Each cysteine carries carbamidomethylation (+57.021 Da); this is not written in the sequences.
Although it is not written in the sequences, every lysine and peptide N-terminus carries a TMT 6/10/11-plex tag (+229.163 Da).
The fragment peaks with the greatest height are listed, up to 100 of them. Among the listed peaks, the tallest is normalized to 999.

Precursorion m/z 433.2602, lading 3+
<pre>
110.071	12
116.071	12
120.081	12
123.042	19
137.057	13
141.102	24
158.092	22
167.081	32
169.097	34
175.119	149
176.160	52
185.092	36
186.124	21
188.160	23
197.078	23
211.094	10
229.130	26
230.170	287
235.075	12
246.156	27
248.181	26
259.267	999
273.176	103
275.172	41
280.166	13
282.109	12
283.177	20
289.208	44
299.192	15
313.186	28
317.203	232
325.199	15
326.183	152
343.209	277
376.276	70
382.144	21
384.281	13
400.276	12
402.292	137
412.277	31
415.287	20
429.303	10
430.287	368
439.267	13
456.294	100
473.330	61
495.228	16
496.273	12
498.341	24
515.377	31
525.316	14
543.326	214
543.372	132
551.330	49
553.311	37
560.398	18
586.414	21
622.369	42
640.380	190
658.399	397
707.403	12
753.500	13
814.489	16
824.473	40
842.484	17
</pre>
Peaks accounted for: 175.119 is y1 +R; 246.156 is y2 +A; 343.209 is y3 +P; 456.294 is y4 +L; 543.326 is y5 +S; 640.380 is y6 +P; 317.203 is b1 +S; 430.287 is b2 +I; 543.372 is b3 +L; 658.399 is b4 +D; 842.484 is b6 +PS; 158.092 is y1-NH3; 229.130 is y2-NH3; 325.199 is y3-H2O; 326.183 is y3-NH3; 439.267 is y4-NH3; 525.316 is y5-H2O; 622.369 is y6-H2O; 412.277 is b2-H2O; 824.473 is b6-H2O; 289.208 is a1; 402.292 is a2; 515.377 is a3; 814.489 is a6; 141.102 is int. PA-CO; 167.081 is int. PS-H2O; 169.097 is int. PA; 185.092 is int. PS; 230.170 is tag ion
Likeliest peptide: SILDPSLPAR, 50%; alternatively SLLDPSLPAR, 50%
These differ only by I and L, which have the same mass.
Measured neutral mass: 1296.759 Da

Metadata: Source species: Bacillus subtilis PY79. Sample conditions: strain: PY79; material: mature spores; extract: high pH reversed-phase peptide fraction; fraction: 5. Enzyme used for proteolysis: trypsin. The mass spectrometer used for acquisition was Orbitrap Fusion.